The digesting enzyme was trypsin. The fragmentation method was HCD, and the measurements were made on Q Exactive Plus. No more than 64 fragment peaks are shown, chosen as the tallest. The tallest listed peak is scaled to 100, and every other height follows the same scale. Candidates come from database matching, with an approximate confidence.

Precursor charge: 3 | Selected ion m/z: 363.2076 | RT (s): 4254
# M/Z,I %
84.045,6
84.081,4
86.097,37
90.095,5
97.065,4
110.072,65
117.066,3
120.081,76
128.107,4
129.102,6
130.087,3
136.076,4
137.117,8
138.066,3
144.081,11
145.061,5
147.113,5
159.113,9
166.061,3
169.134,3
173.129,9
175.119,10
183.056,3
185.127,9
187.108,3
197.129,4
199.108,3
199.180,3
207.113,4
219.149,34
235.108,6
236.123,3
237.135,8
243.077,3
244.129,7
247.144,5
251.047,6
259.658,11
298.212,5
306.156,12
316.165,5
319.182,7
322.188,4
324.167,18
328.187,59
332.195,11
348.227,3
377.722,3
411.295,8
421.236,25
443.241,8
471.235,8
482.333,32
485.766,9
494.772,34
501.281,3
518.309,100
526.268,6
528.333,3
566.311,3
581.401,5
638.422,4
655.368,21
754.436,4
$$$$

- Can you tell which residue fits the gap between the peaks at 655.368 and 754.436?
  The residue mass of valine (V) is 99.068, which matches the gap of 99.068.

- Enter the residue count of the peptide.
  Length: 9 residues.

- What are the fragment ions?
  175.12 -> y1, 322.19 -> y2, 518.31 -> y4, 259.66 -> y4^2+, 655.37 -> y5, 328.19 -> y5^2+, 754.44 -> y6, 377.72 -> y6^2+, 421.24 -> y7^2+, 494.77 -> y8^2+, 247.14 -> b2, 501.28 -> y4-NH3, 485.77 -> y8-H2O^2+, 316.17 -> b3-H2O, 219.15 -> a2, 159.11 -> int(SV-CO), 169.13 -> int(PV-CO), 187.11 -> int(SV), 197.13 -> int(PV), 207.11 -> int(FS-CO), 235.11 -> int(FS), 237.14 -> int(VH), 306.16 -> int(SVH-H2O), 324.17 -> int(SVH), 471.24 -> int(FSVH), 110.07 -> imm H, 120.08 -> imm F

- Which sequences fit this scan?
  VFSVHPVFR
P(correct): 0.99